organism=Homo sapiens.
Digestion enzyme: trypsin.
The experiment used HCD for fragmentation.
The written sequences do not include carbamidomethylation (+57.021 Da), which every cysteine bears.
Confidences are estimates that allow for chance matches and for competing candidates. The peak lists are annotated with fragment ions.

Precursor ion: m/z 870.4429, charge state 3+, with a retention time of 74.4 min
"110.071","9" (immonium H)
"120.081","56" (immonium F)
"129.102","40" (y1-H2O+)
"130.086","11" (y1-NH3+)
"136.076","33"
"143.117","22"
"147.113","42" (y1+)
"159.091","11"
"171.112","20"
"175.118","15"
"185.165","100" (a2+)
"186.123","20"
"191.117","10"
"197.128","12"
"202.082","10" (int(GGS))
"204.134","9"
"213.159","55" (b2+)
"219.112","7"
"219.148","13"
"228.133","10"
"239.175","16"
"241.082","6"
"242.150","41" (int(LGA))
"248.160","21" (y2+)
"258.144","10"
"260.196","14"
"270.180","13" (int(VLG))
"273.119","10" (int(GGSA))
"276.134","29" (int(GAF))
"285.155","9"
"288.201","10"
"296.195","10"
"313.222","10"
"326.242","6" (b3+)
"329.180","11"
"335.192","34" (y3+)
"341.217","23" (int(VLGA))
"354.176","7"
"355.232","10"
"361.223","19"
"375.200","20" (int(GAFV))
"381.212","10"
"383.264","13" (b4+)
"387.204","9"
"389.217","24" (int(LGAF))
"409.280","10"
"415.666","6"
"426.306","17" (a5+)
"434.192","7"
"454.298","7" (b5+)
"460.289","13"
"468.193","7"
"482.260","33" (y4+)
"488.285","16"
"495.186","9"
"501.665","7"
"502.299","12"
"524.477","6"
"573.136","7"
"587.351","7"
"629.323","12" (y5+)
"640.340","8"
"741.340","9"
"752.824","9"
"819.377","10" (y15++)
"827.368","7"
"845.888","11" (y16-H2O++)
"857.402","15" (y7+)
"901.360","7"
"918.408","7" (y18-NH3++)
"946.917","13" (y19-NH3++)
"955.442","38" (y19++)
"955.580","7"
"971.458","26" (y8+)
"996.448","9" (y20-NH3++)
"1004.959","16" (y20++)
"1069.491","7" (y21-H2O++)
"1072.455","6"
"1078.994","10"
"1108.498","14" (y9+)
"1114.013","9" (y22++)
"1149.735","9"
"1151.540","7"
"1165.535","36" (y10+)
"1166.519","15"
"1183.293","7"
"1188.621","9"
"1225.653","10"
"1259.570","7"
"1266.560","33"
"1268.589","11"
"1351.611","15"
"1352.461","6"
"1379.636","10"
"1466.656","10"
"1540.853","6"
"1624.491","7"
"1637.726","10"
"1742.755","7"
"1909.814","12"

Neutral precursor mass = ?
2608.307 Da, calculated as (m/z − 1.00728) × 3.

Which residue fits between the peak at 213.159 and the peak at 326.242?
The residue mass of leucine or isoleucine (L/I) is 113.084, which matches the gap of 113.083.

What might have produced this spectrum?
LVLGAFVGGSAGNSLTGHNNNFFSTK
Confidence: 0.99

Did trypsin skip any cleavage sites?
None were missed.

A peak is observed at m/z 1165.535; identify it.
What appears at m/z 1165.535 is y10+, namely the last 10 residues (GHNNNFFSTK), charge 1+.

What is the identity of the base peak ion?
Ion: a2+. m/z: 185.165. Corresponds to the first 2 residues (LV), charge 1+, minus CO.